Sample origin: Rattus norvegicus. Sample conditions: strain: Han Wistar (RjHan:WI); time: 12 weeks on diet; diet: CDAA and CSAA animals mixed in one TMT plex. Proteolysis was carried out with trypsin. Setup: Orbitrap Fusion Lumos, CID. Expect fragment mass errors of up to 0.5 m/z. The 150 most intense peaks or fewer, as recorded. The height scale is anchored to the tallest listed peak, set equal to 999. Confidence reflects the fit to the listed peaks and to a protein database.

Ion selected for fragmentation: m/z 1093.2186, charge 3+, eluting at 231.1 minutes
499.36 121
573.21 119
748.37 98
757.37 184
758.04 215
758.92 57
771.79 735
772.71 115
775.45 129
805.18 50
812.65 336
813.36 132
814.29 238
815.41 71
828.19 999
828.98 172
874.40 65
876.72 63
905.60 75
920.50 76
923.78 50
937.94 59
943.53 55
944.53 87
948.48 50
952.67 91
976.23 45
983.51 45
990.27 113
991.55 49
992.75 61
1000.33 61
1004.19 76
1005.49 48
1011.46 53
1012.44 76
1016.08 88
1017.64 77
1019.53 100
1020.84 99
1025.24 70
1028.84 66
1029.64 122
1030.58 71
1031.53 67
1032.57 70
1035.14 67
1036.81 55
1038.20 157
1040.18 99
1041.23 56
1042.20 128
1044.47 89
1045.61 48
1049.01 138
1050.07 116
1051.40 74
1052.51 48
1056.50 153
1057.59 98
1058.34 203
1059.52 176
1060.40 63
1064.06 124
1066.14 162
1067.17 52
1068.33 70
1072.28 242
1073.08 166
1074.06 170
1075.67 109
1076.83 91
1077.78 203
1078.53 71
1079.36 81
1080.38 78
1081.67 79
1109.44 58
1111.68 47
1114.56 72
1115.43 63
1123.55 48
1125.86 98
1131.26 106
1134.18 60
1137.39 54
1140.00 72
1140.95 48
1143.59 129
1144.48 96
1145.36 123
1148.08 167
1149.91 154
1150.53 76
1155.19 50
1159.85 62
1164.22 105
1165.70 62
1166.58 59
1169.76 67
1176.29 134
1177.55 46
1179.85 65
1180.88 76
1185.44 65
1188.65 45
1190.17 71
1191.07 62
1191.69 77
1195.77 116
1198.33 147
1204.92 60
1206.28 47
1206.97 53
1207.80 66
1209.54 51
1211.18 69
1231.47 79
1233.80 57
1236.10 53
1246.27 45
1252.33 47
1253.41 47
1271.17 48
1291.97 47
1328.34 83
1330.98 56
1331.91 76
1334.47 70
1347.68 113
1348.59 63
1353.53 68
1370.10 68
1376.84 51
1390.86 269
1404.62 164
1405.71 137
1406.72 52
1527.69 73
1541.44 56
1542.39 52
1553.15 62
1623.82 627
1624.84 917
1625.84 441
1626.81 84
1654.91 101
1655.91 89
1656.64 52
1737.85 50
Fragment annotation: 499.36 -> y4, 990.27 -> y8, 1623.82 -> y13, 812.65 -> y13++, 573.21 -> b3 +(tmt)-DID, 775.45 -> b5 +TT, 943.53 -> b7 +PA, 1056.50 -> b8 +I, 1143.59 -> b9 +S, 1347.68 -> b11 +GF, 1404.62 -> b12 +G, 771.79 -> b13++ +H, 1654.91 -> b14 +L, 828.19 -> b14++, 757.37 -> b5-H2O, 1057.59 -> b8 isotope, 1348.59 -> b11 isotope, 1405.71 -> b12 isotope, 1655.91 -> b14 isotope
Call: (tmt)-DIDTTPAISGFGHLPPFYEAC(cam)FIPVQR
Est. probability: 99%
Not ruled out: -
Formula: C149[13C]4H226N35[15N]O42S
Theoretical neutral mass: 3276.6481 Da
Matched intensity: 27%
Source protein: Cytochrome P450 2C11 (Cyp2c11, P08683)
Residues: 466-492
Measured neutral mass: 3276.634 Da
Residues the ladder does not order: D1-D3, P6-A7, G10-F11, P15-E19, A20-I23, P24-R27